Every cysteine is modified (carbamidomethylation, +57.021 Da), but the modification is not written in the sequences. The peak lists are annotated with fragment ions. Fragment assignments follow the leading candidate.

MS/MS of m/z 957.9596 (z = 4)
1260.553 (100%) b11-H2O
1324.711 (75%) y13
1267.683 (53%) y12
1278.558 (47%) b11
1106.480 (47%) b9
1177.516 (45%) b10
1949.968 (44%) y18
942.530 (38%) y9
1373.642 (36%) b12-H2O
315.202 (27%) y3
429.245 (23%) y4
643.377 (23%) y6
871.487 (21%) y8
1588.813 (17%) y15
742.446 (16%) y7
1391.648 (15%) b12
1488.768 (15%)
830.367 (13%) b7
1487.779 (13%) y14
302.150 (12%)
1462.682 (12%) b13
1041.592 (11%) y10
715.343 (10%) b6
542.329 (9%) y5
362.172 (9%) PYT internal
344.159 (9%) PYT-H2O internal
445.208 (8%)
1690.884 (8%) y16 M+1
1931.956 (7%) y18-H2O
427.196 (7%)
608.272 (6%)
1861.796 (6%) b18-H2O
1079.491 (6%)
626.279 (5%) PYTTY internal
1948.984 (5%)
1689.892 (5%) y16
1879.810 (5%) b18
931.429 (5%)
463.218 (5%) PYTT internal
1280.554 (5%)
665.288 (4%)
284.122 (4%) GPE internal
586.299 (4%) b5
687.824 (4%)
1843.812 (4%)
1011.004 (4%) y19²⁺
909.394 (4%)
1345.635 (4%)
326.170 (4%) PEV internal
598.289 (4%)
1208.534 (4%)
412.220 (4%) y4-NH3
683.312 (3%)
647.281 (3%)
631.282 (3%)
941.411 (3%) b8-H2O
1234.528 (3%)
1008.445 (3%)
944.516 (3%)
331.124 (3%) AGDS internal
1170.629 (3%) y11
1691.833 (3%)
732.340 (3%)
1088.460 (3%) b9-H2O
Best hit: HIATYEDEFATLAGDSSAPYTTYGPEVAEVTINPAK
Assignment confidence: high
Calculated mass: 3827.8054 Da; Source protein: Elongation factor 1-beta (SMACR_07431, A0A8S8ZQ80); Protein positions: 59-94; Species: Sordaria macrospora; Order not shown by the fragments: H1-Y5, E8-F9, G14-S17, P19-Y20, P34-K36

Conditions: The sample analysed here came from Sordaria macrospora. Conditions of this sample: strain: R19027 (wild type); genotype: wild type; genome: PRJNA391581; material: mycelium; time: 7 days; medium: BMM liquid medium; method: trypsin digestion, pH 8. Enzyme used for proteolysis: trypsin.